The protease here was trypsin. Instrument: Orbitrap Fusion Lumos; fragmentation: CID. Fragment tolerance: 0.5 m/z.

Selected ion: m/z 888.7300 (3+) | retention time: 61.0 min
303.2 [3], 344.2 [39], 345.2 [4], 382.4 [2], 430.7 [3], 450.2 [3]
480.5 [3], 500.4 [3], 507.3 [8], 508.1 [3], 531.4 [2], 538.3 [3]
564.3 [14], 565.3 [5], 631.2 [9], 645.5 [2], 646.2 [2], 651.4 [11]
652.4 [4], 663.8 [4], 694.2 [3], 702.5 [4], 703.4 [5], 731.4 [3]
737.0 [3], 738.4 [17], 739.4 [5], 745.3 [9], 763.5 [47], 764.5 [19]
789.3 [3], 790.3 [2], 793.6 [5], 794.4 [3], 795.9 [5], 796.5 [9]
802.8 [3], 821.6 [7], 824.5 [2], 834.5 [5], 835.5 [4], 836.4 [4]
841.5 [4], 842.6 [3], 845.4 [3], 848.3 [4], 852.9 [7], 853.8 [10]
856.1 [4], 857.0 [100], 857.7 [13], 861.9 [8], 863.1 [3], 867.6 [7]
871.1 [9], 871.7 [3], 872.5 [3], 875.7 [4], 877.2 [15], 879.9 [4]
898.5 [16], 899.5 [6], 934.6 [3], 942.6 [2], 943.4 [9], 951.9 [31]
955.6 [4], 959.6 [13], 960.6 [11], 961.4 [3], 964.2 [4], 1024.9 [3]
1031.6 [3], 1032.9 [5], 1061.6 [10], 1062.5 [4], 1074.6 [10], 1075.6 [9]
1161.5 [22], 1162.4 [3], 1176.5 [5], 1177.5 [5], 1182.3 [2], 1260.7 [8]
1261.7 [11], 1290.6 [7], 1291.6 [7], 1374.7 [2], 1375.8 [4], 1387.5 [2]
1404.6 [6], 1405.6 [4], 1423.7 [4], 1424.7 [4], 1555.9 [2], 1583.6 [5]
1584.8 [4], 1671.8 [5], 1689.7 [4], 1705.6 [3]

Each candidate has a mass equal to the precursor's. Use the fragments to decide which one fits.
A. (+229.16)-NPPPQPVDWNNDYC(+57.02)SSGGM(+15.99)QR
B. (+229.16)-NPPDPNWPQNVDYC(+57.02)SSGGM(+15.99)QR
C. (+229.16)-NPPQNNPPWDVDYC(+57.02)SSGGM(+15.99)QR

A, which is (+229.16)-NPPPQPVDWNNDYC(+57.02)SSGGM(+15.99)QR. Ion matches (b and y): 26 for A, 13 for B and 15 for C.

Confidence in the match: 99%
Fragment assignments:
m/z 303.2: y2
m/z 344.2: b1
m/z 507.3: y4
m/z 508.1: y4 isotope
m/z 538.3: b3
m/z 564.3: y5
m/z 565.3: y5 isotope
m/z 651.4: y6
m/z 652.4: y6 isotope
m/z 738.4: y7
m/z 739.4: y7 isotope
m/z 745.3: b11 2+ or b5-H2O
m/z 763.5: b5
m/z 764.5: b5 isotope
m/z 795.9: y13 2+
m/z 898.5: y8
m/z 899.5: y8 isotope
m/z 951.9: y16 2+
m/z 959.6: b7
m/z 1061.6: y9
m/z 1062.5: y9 isotope
m/z 1074.6: b8
m/z 1161.5: y20 2+
m/z 1176.5: y10
m/z 1260.7: b9
m/z 1290.6: y11
m/z 1374.7: b10
m/z 1404.6: y12
m/z 1405.6: y12 isotope